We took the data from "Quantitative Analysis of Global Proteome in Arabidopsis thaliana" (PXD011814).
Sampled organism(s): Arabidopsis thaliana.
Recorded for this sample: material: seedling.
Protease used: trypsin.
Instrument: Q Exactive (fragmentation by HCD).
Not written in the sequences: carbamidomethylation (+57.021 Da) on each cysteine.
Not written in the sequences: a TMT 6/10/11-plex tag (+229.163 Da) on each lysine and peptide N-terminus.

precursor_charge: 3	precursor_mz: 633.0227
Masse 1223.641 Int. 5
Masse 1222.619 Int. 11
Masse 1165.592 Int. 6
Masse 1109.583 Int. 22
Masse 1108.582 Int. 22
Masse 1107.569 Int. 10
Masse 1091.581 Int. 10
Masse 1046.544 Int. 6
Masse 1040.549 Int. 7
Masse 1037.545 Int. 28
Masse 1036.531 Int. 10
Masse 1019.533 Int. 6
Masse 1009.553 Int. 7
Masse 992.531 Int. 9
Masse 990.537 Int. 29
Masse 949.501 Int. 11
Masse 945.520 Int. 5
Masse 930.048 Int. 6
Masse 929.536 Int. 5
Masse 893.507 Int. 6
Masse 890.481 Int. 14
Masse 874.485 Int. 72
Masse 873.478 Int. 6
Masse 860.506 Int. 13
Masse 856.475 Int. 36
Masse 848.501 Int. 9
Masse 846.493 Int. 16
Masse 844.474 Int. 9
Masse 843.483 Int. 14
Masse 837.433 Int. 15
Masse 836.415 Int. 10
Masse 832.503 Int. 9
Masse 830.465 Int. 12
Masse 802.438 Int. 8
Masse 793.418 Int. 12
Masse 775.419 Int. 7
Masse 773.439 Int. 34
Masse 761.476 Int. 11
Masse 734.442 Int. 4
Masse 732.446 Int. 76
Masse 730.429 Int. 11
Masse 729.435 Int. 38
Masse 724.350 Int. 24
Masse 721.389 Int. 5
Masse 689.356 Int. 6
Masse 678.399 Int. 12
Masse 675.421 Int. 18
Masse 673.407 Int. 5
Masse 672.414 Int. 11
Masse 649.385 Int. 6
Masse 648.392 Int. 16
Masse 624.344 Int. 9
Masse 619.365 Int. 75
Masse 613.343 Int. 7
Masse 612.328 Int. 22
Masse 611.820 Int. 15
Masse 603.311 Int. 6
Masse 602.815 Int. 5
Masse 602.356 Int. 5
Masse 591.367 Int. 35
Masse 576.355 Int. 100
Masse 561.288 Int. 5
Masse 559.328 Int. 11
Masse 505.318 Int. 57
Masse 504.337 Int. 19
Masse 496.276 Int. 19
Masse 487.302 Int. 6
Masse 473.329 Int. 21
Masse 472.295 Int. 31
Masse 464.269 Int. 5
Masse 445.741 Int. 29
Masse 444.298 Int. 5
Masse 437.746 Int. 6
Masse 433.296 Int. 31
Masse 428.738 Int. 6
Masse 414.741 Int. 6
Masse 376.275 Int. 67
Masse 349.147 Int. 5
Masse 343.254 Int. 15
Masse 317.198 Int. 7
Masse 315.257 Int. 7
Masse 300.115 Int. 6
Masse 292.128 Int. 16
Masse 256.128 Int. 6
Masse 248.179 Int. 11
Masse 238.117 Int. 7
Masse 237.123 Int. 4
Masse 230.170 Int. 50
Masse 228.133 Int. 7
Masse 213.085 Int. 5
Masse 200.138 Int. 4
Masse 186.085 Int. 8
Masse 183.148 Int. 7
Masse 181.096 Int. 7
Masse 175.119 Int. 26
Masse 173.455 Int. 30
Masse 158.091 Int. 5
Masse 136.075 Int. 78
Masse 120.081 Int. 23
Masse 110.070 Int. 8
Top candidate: IEFPGTYQGVAEK [firm]
Mods: only the fixed ones | Monoisotopic mass: 1896.0399 Da | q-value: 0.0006 | Neutral mass: 1896.046 Da
Peaks accounted for:
y3: 576.36
immonium Y: 136.08
y5: 732.45
b3: 619.37
b6: 874.49
y1: 376.28
y2: 505.32
tag ion: 230.17
b6-H2O: 856.48
a3: 591.37
b5: 773.44
b2: 472.30
b7: 1037.55
immonium F: 120.08
y4: 675.42
a6: 846.49
internal YQ: 292.13
b1: 343.25
y6-NH3: 843.48
y6: 860.51
b9: 1222.62
y3-NH3: 559.33
a1: 315.26
internal PGT-H2O: 238.12
internal GVA: 228.13
a7: 1009.55
b7-H2O: 1019.53
y2-H2O: 487.30
internal PGT: 256.13
internal YQG: 349.15
a2: 444.30